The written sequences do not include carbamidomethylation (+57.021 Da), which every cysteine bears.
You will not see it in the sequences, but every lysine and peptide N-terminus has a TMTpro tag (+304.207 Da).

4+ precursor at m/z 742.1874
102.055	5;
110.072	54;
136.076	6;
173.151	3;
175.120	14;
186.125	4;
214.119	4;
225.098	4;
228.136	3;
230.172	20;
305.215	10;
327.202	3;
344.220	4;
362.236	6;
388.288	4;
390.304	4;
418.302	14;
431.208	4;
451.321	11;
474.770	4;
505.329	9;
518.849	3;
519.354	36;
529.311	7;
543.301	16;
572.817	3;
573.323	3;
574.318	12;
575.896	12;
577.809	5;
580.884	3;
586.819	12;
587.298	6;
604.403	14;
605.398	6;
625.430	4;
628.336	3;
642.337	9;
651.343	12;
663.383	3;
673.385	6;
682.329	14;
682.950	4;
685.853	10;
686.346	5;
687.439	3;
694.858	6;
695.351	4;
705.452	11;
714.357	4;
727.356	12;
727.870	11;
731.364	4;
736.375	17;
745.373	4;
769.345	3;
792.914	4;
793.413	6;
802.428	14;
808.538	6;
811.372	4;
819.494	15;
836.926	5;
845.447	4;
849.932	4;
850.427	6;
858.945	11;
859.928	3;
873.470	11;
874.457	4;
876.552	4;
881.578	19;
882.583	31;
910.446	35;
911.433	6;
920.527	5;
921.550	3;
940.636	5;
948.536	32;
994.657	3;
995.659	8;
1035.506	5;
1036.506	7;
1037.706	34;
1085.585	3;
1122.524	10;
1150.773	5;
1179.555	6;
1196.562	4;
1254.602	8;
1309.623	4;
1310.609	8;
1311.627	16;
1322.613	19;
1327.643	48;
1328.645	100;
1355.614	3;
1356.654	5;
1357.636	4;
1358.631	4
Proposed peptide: ISVTNEHSESTLNVLPGKK, 0.99
Modified residues: only the fixed ones
Elemental formula: C112[13C]21H224N28[15N]6O40
Precursor mass error: +4.7 ppm
Intensity explained: 41%
Backbone bonds with an ion: 16 of 18
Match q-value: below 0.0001
Protein: Phosphatidylinositol 4-kinase alpha (Pi4ka, E9Q3L2)
Protein's organism: Mus musculus
Residues whose order the peaks leave open: L12-N13, G17-K18
Matched peaks: {"110.072": "H immonium", "519.354": "y4++", "1037.706": "y4+", "948.536": "b6+", "736.375": "b11-H2O++", "543.301": "b7++", "819.494": "b5+", "418.302": "b1+", "604.403": "b3+", "651.343": "b9++", "586.819": "b8++", "575.896": "y5++", "705.452": "b4+", "858.945": "b13++", "451.321": "y1+", "685.853": "b10-H2O++", "305.215": "whole tag", "505.329": "b2+", "642.337": "b9-H2O++", "694.858": "b10++", "793.413": "b12-NH3++", "850.427": "b13-NH3++", "577.809": "b8-H2O++", "1150.773": "y5+", "940.636": "y3+", "686.346": "b10-NH3++", "102.055": "E immonium", "390.304": "a1+", "625.430": "y6++", "745.373": "b11++", "849.932": "b13-H2O++", "792.914": "b12-H2O++", "1085.585": "b7+", "327.202": "internal LNV", "687.439": "b4-H2O+"}
Further peaks fit a co-eluting peptide: GPDVEAYCLR, charge 2, m/z 742.38; its peaks: y1+ 175.120, b3+ 574.318, b4+ 673.385, b5+ 802.428, b6+ 873.470, y7+ 910.446, y9+ 1122.524, b8+ 1196.562

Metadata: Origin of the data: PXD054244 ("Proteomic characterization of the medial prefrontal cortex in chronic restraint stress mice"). Sample organism: Mus musculus. Proteins were proteolysed with trypsin. Recorded on Orbitrap Fusion Lumos.